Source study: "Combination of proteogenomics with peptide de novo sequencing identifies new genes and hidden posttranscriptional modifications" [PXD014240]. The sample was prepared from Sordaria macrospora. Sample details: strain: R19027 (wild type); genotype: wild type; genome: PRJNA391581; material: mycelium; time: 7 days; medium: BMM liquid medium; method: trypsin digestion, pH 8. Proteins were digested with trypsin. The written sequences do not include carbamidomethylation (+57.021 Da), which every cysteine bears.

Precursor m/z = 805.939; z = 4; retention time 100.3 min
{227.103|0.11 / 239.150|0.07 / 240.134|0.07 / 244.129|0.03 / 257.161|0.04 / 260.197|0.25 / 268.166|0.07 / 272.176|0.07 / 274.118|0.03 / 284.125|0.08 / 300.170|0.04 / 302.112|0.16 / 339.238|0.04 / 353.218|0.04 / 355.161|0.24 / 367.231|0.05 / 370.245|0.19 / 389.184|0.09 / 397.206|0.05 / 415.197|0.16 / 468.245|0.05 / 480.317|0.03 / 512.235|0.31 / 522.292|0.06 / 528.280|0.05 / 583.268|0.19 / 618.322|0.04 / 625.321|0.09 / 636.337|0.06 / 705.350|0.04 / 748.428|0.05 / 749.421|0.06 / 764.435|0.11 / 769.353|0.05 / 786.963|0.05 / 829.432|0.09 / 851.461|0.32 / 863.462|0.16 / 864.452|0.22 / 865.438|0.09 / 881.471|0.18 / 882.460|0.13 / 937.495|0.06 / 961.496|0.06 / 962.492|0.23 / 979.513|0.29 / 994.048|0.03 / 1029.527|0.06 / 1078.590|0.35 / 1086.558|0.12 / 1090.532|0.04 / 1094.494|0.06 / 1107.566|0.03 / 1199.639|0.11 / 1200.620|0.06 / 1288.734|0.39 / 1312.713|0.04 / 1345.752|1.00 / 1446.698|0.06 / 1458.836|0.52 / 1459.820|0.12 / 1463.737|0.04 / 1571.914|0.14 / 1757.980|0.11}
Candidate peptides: {"QKLPADLDPEQLDWILGPIVQSGGKFDLK": "99%"}
Calculated monoisotopic mass: 3219.7180 Da; Intensity explained: 82%; Cleavages seen: 16 of 28; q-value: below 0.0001; Source protein: FACT complex subunit (SMACR_03231, A0A8S8ZZT4); Neutral mass: 3219.727 Da
Ions assigned: 260.197 -> y2, 522.292 -> y4, 764.435 -> y7, 851.461 -> y8, 979.513 -> y9, 1078.590 -> y10, 1288.734 -> y12, 1345.752 -> y13, 1458.836 -> y14, 1571.914 -> y15, 1757.980 -> y16, 257.161 -> b2, 370.245 -> b3, 881.471 -> b8, 1107.566 -> b10, 618.322 -> b11²⁺, 1463.737 -> b13, 962.492 -> y9-NH3, 239.150 -> b2-H2O, 240.134 -> b2-NH3, 353.218 -> b3-NH3, 636.337 -> b6-NH3, 748.428 -> b7-H2O, 749.421 -> b7-NH3, 863.462 -> b8-H2O, 864.452 -> b8-NH3, 961.496 -> b9-NH3, 1090.532 -> b10-NH3, 1446.698 -> b13-NH3, 227.103 -> int PE, 268.166 -> int LGP, 272.176 -> int WI-CO, 274.118 -> int DW-CO, 284.125 -> int PAD, 300.170 -> int WI, 302.112 -> int DW, 339.238 -> int KLP, 355.161 -> int PEQ, 367.231 -> int GPIV, 397.206 -> int LPAD, 415.197 -> int LDW, 468.245 -> int PEQL, 512.235 -> int PADLD, 528.280 -> int LDWI, 769.353 -> int PEQLDW